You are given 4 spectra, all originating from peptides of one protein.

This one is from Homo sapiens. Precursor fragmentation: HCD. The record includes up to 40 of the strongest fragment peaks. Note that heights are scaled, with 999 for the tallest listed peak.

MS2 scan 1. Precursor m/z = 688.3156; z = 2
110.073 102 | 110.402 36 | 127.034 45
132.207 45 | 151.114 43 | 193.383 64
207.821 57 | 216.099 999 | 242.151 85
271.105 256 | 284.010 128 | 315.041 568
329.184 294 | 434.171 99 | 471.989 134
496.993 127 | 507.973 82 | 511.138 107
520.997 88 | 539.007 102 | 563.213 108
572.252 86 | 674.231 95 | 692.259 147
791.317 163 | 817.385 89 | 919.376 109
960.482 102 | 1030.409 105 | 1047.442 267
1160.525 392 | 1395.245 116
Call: SQLQQVEEYHN[Deamidated] - very high
Fragment annotation: b2 = 216.10, y9 = 1160.53, b3 = 329.18, y8 = 1047.44, y2 = 271.11, y6 = 791.32, y5 = 692.26, y7 = 919.38, y4 = 563.21, y8-NH3 = 1030.41, imm H = 110.07, y3 = 434.17, y9-NH3++ = 572.25, internal QL = 242.15

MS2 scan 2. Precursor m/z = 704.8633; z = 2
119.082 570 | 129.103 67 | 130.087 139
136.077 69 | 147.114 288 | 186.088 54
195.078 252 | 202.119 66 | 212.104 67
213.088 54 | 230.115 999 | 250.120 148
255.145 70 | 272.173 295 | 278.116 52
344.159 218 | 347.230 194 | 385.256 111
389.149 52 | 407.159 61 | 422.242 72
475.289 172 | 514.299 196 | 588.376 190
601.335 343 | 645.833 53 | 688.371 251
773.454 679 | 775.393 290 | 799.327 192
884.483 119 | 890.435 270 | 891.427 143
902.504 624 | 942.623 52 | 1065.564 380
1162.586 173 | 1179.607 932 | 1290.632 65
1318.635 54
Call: TQNYEGQLQSLK - very high
Fragment annotation: b2 = 230.12, y10 = 1179.61, y7 = 773.45, y8 = 902.50, y9 = 1065.56, y1 = 147.11, b3 = 344.16, y3 = 347.23, y5 = 588.38, y10-NH3 = 1162.59, y4 = 475.29, internal NY-CO = 250.12, y1-NH3 = 130.09, y8-H2O = 884.48, imm Y = 136.08, y1-H2O = 129.10, b2-H2O = 212.10, a2 = 202.12, y11-NH3 = 1290.63, internal NYE = 407.16, b2-NH3 = 213.09, internal GQ = 186.09, internal NY = 278.12, internal NYE-H2O = 389.15

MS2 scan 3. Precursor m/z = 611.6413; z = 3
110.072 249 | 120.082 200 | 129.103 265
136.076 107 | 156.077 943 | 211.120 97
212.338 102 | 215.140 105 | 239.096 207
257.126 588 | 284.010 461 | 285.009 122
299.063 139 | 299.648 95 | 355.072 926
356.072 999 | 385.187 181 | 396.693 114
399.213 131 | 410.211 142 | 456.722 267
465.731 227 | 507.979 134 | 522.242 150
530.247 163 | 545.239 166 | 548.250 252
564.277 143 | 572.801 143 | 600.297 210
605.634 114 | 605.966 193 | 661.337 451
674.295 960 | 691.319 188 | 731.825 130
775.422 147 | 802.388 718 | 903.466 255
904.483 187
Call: SREWDKQEILYQTH - very high
Fragment annotation: b5 = 674.30, y1 = 156.08, b6 = 802.39, y2 = 257.13, y5 = 661.34, b7-H2O++ = 456.72, y7 = 903.47, y4 = 548.25, imm H = 110.07, b7++ = 465.73, p-NH3+++ = 605.97, y3 = 385.19, b8++ = 530.25, p-H2O+++ = 605.63, imm Y = 136.08

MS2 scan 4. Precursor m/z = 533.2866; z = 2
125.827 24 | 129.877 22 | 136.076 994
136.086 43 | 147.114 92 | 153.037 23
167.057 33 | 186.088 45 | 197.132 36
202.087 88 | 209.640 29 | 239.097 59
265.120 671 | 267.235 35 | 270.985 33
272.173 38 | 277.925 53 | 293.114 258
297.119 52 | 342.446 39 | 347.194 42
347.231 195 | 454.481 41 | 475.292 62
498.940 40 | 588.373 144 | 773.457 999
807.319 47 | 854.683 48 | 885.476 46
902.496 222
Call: YEGQLQSLK - very high
Fragment annotation: y7 = 773.46, imm Y = 136.08, a2 = 265.12, b2 = 293.11, y8 = 902.50, y3 = 347.23, y5 = 588.37, y1 = 147.11, y4 = 475.29, y8-NH3 = 885.48, internal GQ = 186.09

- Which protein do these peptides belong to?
  Deuterosome assembly protein 1 (DEUP1, Q05D60).

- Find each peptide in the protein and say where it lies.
  TQNYEGQLQSLK (86-97), YEGQLQSLK (89-97), SREWDKQEILYQTH (150-163), SQLQQVEEYHN (350-360).

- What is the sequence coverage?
  37 of the 604 residues, or 6%.